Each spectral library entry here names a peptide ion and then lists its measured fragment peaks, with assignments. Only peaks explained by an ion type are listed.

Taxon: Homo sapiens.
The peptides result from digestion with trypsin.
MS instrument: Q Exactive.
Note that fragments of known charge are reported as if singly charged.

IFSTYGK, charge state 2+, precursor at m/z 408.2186
120.081(891) = immonium F
129.103(407) = y1-H2O
130.087(213) = y1-NH3
136.076(1000) = immonium Y
147.113(342) = y1
186.123(117) = y2-H2O
187.108(94) = y2-NH3
204.135(434) = y2
233.165(511) = a2
261.159(87) = b2
367.198(468) = y3
468.244(124) = y4
555.278(420) = y5
702.345(249) = y6
Match confidence: near certain, 99%